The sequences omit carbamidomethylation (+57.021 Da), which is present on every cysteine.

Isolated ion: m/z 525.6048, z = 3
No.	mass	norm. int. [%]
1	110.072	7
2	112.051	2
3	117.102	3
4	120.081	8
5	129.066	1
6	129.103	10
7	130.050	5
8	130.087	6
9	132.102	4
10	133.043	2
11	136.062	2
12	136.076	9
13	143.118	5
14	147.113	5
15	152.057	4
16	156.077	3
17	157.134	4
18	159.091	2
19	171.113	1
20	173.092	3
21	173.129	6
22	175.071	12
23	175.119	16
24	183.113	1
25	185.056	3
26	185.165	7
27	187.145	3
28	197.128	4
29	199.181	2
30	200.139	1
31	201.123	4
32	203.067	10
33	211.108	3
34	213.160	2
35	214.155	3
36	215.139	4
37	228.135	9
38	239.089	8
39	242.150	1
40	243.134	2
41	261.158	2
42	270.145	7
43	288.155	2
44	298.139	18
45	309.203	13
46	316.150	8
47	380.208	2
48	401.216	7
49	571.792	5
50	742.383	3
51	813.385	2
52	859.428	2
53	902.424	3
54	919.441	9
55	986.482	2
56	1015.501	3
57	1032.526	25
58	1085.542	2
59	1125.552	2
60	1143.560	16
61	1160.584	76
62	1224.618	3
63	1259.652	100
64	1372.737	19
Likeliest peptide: DSIVQLCTTRPER (confident)
Modifications: only the fixed ones
Formula: C64H111N21O23S
Calculated mass: 1573.7882 Da
Bond coverage: 8 of 12
Protein: cAMP-dependent protein kinase type I-alpha regulatory subunit (Prkar1a, Q9DBC7)
Protein positions: 33-45
Precursor neutral mass: 1573.793 Da
Peak assignments:
133.043: C(cam) immonium
173.129: internal SI-CO
175.071: a2
175.119: y1
183.113: internal SI-H2O
185.056: b2-H2O
185.165: internal IV-CO
200.139: internal VQ-CO
201.123: internal SI
203.067: b2
213.160: internal IV
214.155: internal QL-CO
228.135: internal VQ
242.150: internal QL
288.155: a3
298.139: b3-H2O
316.150: b3
380.208: y6^2
401.216: y3
571.792: y9-H2O^2
742.383: y6-NH3
919.441: y7
1015.501: y8-NH3
1032.526: y8
1143.560: y9-NH3
1160.584: y9
1259.652: y10
1372.737: y11

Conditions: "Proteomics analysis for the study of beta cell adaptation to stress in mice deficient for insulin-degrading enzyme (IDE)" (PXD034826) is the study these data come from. In terms of species, the sample is from Mus musculus. Conditions of this sample: strain: NOD; material: pancreatic islets. Protease: trypsin. Recorded on timsTOF. The software merged each recognised isotope cluster into one peak at charge 1.